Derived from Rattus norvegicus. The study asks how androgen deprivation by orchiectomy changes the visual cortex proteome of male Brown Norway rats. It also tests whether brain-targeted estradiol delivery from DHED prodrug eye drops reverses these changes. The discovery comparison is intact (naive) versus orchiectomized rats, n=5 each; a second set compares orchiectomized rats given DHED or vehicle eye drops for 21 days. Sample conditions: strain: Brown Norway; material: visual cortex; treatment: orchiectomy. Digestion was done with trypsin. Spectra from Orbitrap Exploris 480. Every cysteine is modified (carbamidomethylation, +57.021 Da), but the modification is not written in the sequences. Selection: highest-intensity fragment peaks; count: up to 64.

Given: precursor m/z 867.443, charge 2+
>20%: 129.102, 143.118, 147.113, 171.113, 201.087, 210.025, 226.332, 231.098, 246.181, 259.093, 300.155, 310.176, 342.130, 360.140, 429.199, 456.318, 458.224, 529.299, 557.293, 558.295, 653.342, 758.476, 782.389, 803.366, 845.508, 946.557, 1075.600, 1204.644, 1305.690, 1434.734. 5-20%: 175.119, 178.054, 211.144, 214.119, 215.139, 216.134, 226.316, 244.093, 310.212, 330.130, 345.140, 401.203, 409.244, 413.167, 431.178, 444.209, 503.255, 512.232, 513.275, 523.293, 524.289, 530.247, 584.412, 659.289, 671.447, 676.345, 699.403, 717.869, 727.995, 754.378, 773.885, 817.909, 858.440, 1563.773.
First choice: VAEETEETSSSKPLVK (0.99)
Elemental formula: C73H124N18O30; Explained intensity: 74%; Bond coverage: 14 of 15; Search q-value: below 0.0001; Precursor neutral mass: 1732.871 Da
Fragment assignments:
m/z 147.113: y1
m/z 246.181: y2
m/z 456.318: y4
m/z 584.412: y5
m/z 671.447: y6
m/z 758.476: y7
m/z 845.508: y8
m/z 946.557: y9
m/z 1075.600: y10
m/z 1204.644: y11
m/z 1305.690: y12
m/z 653.342: y12++
m/z 1434.734: y13
m/z 717.869: y13++
m/z 1563.773: y14
m/z 782.389: y14++
m/z 817.909: y15++
m/z 171.113: b2
m/z 300.155: b3
m/z 429.199: b4
m/z 530.247: b5
m/z 659.289: b6
m/z 129.102: y1-H2O
m/z 529.299: y10-H2O++
m/z 773.885: y14-NH3++
m/z 512.232: b5-H2O
m/z 143.118: a2
m/z 401.203: a4
m/z 858.440: p-H2O++
m/z 201.087: AE internal
m/z 211.144: PL internal
m/z 216.134: SK internal
m/z 231.098: ET internal
m/z 259.093: EE internal
m/z 310.212: PLV internal
m/z 330.130: AEE internal
m/z 342.130: EET-H2O internal
m/z 360.140: EET internal
m/z 431.178: AEET internal